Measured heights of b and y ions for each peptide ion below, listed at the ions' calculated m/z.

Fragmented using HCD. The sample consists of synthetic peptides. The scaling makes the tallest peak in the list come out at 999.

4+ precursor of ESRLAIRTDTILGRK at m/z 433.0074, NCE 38
[521.786,999] [b(9)^2]
[473.319,512] [y(4)]
[360.235,345] [y(3)]
[572.309,220] [b(10)^2]
[147.113,190] [y(1)]
[457.265,109] [b(12)^3]
[237.163,56] [y(4)^2]
[557.304,47] [b(5)]
[373.183,42] [b(3)]
[413.748,38] [b(7)^2]
[670.388,31] [b(6)]
[464.272,29] [b(8)^2]
[586.404,24] [y(5)]
[628.852,21] [b(11)^2]
[217.082,20] [b(2)]
[303.214,18] [y(2)]
[268.164,13] [y(7)^3]
[180.621,7] [y(3)^2]
[415.254,5] [y(11)^3]

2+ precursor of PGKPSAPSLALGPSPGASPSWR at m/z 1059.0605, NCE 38
[283.176,999] [b(3)]
[1098.533,884] [y(11)]
[1579.823,882] [y(16)]
[1041.511,452] [y(10)]
[1211.617,424] [y(12)]
[1282.654,411] [y(13)]
[857.426,354] [y(8)]
[538.298,301] [b(6)]
[545.283,301] [y(4)]
[175.119,234] [y(1)]
[1834.945,209] [y(19)]
[155.081,184] [b(2)]
[1482.770,135] [y(15)]
[632.315,111] [y(5)]
[380.229,107] [b(4)]
[510.298,90] [b(11)^2]
[1650.860,84] [y(17)]
[1737.892,83] [y(18)]
[1395.738,76] [y(14)]
[703.352,75] [y(6)]
[361.198,72] [y(2)]
[760.374,60] [y(7)]
[944.458,59] [y(9)]
[467.261,56] [b(5)]
[906.504,45] [b(10)]

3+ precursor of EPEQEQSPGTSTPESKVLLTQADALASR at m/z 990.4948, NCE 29
[1071.574,999] [y(21)^2]
[932.480,792] [y(9)]
[1045.564,612] [y(10)]
[1158.648,589] [y(11)]
[517.309,441] [y(5)]
[1115.090,405] [y(22)^2]
[703.373,317] [y(7)]
[849.973,313] [y(16)^2]
[831.432,292] [y(8)]
[1257.716,207] [y(12)]
[632.336,173] [y(6)]
[227.103,165] [b(2)]
[828.337,150] [b(7)]
[484.204,133] [b(4)]
[333.188,131] [y(3)]
[1179.119,126] [y(23)^2]
[613.246,123] [b(5)]
[1698.938,110] [y(16)]
[1243.640,100] [y(24)^2]
[262.151,95] [y(2)]
[1023.047,91] [y(20)^2]
[741.305,90] [b(6)]
[994.537,87] [y(19)^2]
[900.497,85] [y(17)^2]
[175.119,84] [y(1)]
[944.013,82] [y(18)^2]
[736.925,81] [y(14)^2]
[1472.843,67] [y(14)]
[446.272,61] [y(4)]
[1271.539,46] [b(12)]
[523.285,46] [y(10)^2]
[693.409,45] [y(13)^2]
[962.960,37] [b(18)^2]

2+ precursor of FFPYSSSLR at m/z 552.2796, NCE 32
[809.415,999] [y(7)]
[405.211,586] [y(7)^2]
[549.299,521] [y(5)]
[712.362,376] [y(6)]
[295.144,75] [b(2)]
[462.267,70] [y(4)]
[175.119,57] [y(1)]
[478.745,40] [y(8)^2]
[956.484,12] [y(8)]
[375.235,12] [y(3)]
[288.203,6] [y(2)]

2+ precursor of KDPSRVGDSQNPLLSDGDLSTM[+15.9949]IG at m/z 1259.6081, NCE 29
[1138.047,999] [y(22)^2]
[855.426,834] [b(16)^2]
[855.432,834] [b(8)]
[1184.565,676] [b(11)]
[941.451,581] [b(18)^2]
[1165.550,499] [b(22)^2]
[1222.092,476] [b(23)^2]
[997.993,340] [b(19)^2]
[336.159,326] [y(3)]
[437.206,310] [y(4)]
[1124.514,268] [y(11)]
[637.323,252] [y(6)]
[1011.430,247] [y(10)]
[1041.509,247] [b(20)^2]
[1092.032,244] [b(21)^2]
[809.371,203] [y(8)]
[1507.786,184] [b(14)]
[524.238,178] [y(5)]
[1334.651,163] [y(13)]
[1394.702,161] [b(13)]
[1070.522,155] [b(10)]
[683.383,129] [b(6)]
[942.464,124] [b(9)]
[244.129,121] [b(2)]
[924.398,113] [y(9)]
[584.315,99] [b(5)]
[754.397,97] [b(14)^2]

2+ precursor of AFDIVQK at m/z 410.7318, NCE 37
[275.171,999] [y(2)]
[374.240,764] [y(3)]
[602.351,636] [y(5)]
[147.113,633] [y(1)]
[219.113,454] [b(2)]
[334.140,361] [b(3)]
[487.324,338] [y(4)]
[749.419,71] [y(6)]

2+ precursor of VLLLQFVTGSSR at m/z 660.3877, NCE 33
[213.160,999] [b(2)]
[881.448,926] [y(8)]
[753.389,899] [y(7)]
[994.532,629] [y(9)]
[326.244,552] [b(3)]
[606.321,448] [y(6)]
[507.252,410] [y(5)]
[1107.616,374] [y(10)]
[175.119,199] [y(1)]
[406.204,181] [y(4)]
[262.151,48] [y(2)]
[349.183,38] [y(3)]
[439.328,37] [b(4)]
[567.386,23] [b(5)]

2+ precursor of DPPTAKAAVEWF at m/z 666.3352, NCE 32
[166.086,999] [y(1)]
[980.505,839] [b(10)]
[213.087,524] [b(2)]
[352.166,515] [y(2)]
[851.462,326] [b(9)]
[1119.583,323] [y(10)]
[752.394,217] [b(8)]
[310.140,117] [b(3)]
[482.225,110] [b(5)]
[411.187,107] [b(4)]
[610.320,103] [b(6)]
[681.357,102] [b(7)]
[608.822,94] [y(11)^2]
[1166.584,80] [b(11)]
[1022.531,78] [y(9)]
[850.446,76] [y(7)]
[560.295,46] [y(10)^2]
[921.483,42] [y(8)]
[490.756,31] [b(10)^2]
[376.701,31] [b(8)^2]

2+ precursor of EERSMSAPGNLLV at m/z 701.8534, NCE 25
[586.772,999] [b(11)^2]
[791.335,446] [b(7)]
[1172.536,292] [b(11)]
[612.372,260] [y(6)]
[530.230,239] [b(10)^2]
[643.314,228] [b(12)^2]
[231.170,184] [y(2)]
[1059.452,158] [b(10)]
[720.298,41] [b(6)]
[633.266,15] [b(5)]
[344.254,15] [y(3)]
[945.409,12] [b(9)]
[415.194,7] [b(3)]